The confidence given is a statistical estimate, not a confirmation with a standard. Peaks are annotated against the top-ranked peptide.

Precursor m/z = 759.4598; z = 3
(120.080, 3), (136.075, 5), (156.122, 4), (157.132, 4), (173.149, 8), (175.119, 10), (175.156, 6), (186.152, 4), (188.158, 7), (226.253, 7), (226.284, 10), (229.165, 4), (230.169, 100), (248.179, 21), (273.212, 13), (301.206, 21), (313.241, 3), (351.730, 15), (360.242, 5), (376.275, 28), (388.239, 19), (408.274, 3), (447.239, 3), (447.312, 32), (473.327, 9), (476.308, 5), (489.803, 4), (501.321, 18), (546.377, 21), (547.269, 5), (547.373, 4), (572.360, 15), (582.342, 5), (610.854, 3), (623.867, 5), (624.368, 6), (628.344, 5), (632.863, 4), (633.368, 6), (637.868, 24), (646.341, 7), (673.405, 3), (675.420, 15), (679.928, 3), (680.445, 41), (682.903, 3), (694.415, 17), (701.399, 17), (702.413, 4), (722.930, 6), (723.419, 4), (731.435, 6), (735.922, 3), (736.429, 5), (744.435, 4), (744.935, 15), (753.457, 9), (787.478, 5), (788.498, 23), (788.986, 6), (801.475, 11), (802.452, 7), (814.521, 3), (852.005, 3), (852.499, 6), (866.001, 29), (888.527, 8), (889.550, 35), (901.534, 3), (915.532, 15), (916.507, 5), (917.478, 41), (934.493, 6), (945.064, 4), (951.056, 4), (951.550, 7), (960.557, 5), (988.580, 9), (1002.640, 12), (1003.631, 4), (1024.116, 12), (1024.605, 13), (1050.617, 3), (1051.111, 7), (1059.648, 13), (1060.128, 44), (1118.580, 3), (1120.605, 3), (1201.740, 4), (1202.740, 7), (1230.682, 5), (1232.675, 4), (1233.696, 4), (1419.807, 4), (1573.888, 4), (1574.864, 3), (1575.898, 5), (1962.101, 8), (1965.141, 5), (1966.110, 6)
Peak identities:
376.275,y1
447.312,y2
546.377,y3
675.420,y4
788.498,y5
889.550,y6
1002.640,y7
680.445,y8^2
888.527,y12^2
945.064,y13^2
988.580,y14^2
301.206,b1
388.239,b2
501.321,b3
572.360,b4
701.399,b5
802.452,b6
917.478,b7
637.868,b8^2
694.415,b9^2
744.935,b10^2
801.475,b11^2
866.001,b12^2
915.532,b13^2
951.056,b14^2
735.922,b10-H2O^2
736.429,b10-NH3^2
273.212,a1
360.242,a2
473.327,a3
673.405,a5
753.457,precursor-H2O^3
230.169,tag ion
951.550,b14^2 13C
What it could be:
1. [TMT6plex]-ASLAETDK[TMT6plex]ITLEVAK[TMT6plex] (confidence 99%)
Formula: C93[13C]12H181N20[15N]3O31
Calculated monoisotopic mass: 2275.3607 Da
Share of listed intensity explained: 61%
Backbone bonds with an ion: 14 of 14
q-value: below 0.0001
From protein: V-type proton ATPase catalytic subunit A (ATP6V1A, P38606)
Protein's organism: Homo sapiens
Order not shown by the fragments: none

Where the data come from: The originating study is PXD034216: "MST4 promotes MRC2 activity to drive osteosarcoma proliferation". The sample was prepared from Homo sapiens. Sample conditions: strain: SaOS-2; material: osteosarcoma cells; tmt mix: MST4 overexpression and empty vector control, three replicates each. Proteins were digested with trypsin. Recorded with HCD fragmentation (instrument: Orbitrap Fusion).